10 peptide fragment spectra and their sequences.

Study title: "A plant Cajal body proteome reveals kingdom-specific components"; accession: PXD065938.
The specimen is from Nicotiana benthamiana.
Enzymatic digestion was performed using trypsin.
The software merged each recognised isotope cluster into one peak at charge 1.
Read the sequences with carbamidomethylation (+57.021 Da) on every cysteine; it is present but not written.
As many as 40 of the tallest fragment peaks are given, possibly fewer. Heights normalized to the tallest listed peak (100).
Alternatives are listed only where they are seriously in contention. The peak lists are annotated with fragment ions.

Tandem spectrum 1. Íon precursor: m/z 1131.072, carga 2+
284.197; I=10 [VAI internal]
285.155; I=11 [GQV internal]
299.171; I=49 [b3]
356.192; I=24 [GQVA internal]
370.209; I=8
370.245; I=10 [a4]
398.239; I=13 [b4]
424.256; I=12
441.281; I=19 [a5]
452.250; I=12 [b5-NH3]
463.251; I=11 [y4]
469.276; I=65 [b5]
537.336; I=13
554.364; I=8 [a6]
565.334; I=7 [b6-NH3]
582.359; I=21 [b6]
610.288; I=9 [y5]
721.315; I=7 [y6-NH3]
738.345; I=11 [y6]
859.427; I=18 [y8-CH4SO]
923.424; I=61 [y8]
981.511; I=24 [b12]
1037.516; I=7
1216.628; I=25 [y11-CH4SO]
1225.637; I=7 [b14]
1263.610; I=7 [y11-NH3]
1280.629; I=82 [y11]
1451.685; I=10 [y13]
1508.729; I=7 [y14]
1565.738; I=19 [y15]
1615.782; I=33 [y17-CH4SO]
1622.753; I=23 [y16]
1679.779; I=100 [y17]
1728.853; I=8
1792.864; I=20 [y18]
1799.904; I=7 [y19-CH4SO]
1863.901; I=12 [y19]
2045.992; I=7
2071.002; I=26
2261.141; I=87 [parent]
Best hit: IGQVAIGGGGGNPFLGQQM[+15.9949]STQK
Estimated confidence: high, 99%
Modified residues: oxidation on M19

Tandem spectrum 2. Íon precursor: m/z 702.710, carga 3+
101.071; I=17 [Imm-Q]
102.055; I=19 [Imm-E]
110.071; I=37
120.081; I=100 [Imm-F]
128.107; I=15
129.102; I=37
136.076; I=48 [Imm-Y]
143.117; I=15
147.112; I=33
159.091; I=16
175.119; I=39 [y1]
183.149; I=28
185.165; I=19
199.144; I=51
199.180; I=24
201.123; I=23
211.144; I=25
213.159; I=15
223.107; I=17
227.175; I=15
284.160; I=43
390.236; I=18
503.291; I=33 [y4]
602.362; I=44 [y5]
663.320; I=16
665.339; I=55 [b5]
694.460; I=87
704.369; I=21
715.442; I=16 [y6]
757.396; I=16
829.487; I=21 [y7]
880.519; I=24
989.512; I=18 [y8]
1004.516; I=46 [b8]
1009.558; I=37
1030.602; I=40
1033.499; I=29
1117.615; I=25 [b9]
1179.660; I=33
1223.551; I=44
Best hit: RPTYFPIELCNLVSLQR
Estimated confidence: high, 99%
Modified residues: only the fixed ones

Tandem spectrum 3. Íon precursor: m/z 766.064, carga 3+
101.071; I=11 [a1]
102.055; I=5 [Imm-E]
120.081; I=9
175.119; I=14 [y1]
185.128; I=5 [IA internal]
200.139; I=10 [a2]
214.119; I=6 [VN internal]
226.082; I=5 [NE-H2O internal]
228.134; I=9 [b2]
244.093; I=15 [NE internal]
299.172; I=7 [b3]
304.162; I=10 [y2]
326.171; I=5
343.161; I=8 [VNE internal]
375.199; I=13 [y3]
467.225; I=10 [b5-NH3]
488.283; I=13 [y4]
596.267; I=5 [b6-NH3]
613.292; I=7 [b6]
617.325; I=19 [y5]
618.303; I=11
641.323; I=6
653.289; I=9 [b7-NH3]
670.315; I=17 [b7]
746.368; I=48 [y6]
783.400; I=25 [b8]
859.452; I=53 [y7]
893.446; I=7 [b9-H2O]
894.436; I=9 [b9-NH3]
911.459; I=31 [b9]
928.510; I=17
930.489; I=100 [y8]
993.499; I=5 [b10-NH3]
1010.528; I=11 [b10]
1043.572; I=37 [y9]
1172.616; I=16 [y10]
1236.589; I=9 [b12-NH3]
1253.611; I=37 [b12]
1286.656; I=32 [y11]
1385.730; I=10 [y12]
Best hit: QVANAEGLQVNEIALEELAER
Estimated confidence: high, 99%
Modified residues: none

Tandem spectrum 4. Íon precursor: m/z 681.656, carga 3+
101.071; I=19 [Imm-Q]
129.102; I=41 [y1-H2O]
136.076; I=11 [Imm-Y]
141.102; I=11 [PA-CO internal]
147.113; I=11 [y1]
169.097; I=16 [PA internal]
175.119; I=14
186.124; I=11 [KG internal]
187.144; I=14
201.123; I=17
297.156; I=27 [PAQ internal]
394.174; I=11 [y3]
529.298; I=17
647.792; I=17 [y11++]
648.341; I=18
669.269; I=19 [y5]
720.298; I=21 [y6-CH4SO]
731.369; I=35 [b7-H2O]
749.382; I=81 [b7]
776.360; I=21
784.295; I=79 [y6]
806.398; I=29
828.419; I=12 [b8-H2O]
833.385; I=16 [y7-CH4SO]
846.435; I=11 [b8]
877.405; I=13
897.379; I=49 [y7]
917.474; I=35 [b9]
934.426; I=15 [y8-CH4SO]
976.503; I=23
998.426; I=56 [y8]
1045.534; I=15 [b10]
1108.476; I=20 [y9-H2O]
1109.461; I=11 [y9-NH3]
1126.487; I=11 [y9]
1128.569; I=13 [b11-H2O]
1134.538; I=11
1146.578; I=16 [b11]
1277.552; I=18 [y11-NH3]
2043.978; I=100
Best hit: GYKGELTPAQTLDQM[+15.9949]CSK
Estimated confidence: high, 98%
Modified residues: oxidation on M15

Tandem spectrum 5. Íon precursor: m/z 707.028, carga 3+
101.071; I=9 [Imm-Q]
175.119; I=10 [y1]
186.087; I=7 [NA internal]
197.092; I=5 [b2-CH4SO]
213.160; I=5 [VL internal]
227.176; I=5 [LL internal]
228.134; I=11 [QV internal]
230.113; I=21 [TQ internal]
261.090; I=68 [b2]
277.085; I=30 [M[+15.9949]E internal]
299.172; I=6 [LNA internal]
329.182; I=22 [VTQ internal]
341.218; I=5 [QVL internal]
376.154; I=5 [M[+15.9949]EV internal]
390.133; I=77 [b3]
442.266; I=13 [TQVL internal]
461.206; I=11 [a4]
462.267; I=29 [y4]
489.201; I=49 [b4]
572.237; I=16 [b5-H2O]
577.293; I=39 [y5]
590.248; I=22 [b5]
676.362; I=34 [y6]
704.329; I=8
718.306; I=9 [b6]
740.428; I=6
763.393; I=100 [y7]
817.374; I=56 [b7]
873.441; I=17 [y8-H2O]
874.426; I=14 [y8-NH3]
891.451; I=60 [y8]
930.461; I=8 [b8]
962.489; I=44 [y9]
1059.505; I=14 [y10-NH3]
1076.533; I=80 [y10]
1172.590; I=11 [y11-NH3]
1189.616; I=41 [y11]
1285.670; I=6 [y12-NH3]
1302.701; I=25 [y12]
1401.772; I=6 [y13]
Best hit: [+42.0106]-AM[+15.9949]EVTQVLLNAQSVDSTVR
Estimated confidence: high, 99%
Modified residues: acetylation on the N-terminus and oxidation on M2

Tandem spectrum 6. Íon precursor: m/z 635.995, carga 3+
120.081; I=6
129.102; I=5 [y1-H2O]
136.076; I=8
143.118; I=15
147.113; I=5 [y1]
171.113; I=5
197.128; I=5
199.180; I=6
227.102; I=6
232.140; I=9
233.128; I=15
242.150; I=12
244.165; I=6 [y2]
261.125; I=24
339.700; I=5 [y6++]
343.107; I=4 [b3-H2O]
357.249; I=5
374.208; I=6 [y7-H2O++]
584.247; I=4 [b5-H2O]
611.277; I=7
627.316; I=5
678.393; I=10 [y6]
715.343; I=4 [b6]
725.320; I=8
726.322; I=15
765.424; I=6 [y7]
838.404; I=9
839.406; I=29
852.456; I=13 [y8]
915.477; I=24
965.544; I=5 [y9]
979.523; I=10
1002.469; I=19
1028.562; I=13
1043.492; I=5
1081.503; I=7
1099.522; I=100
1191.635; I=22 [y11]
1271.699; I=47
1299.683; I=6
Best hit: EACQLLPEISSPTVHPK
Estimated confidence: fairly high, 90%
Modified residues: only the fixed ones

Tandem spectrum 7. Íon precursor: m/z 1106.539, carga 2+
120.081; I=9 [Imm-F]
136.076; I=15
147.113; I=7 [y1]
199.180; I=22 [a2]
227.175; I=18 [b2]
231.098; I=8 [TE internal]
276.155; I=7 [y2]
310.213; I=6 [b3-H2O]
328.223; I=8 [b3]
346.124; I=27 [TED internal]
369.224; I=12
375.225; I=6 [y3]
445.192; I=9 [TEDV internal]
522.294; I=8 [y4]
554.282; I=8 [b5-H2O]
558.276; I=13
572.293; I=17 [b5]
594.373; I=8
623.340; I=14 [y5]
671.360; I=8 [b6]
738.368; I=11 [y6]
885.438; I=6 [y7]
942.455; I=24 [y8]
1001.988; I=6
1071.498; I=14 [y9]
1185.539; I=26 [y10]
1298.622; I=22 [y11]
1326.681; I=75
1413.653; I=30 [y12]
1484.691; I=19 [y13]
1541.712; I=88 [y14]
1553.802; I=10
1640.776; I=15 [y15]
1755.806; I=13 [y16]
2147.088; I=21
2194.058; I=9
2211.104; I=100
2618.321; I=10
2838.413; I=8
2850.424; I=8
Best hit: LITEDVGADLNEGFDTFVEK
Estimated confidence: high, 99%
Modified residues: none

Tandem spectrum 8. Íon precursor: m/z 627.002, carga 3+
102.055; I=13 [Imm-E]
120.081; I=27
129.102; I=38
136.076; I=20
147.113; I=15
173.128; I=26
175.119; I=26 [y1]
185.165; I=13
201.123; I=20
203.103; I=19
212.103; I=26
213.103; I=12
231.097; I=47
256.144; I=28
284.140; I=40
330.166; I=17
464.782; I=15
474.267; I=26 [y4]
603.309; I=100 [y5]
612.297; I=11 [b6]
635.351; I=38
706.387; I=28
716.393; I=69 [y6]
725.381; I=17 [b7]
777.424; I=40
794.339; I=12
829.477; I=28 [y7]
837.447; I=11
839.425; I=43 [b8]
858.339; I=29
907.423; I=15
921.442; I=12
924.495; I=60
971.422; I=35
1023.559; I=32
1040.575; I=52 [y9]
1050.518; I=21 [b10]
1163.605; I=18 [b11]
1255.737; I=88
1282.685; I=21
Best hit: AKAEPDINPNLIEVAER
Estimated confidence: high, 99%
Modified residues: none

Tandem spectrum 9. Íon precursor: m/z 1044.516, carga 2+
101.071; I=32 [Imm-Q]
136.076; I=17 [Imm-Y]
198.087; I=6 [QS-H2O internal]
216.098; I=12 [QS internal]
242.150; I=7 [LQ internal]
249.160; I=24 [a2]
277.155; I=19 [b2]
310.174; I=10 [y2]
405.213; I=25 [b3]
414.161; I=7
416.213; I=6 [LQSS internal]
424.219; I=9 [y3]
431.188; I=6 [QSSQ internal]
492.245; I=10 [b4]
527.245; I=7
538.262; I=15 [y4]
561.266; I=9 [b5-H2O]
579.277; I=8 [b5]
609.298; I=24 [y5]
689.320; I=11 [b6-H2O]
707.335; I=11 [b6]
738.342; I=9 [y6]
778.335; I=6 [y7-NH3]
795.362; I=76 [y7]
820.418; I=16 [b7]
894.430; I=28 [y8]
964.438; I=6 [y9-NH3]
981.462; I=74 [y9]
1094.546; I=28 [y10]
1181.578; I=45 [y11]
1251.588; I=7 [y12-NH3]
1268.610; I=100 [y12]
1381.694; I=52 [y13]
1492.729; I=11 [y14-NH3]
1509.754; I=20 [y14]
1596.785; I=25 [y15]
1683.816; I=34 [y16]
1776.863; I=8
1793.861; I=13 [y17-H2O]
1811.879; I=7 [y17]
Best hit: YLQSSQLSSLSVGEANNYK
Estimated confidence: high, 99%
Modified residues: none

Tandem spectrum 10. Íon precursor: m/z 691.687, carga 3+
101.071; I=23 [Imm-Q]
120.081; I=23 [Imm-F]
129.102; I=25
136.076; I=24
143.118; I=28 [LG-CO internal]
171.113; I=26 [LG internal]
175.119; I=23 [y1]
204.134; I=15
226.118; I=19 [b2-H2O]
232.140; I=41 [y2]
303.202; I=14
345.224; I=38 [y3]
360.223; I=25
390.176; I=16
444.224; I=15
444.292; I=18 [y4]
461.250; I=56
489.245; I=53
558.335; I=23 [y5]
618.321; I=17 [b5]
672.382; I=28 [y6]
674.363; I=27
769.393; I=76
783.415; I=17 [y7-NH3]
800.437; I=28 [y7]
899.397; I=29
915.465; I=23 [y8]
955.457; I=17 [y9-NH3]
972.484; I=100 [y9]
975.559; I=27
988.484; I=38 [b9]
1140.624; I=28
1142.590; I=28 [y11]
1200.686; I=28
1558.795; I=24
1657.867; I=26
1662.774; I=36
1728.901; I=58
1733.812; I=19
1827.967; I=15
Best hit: DKFNLGQQGLGDQNNVLGR
Estimated confidence: high, 99%
Modified residues: none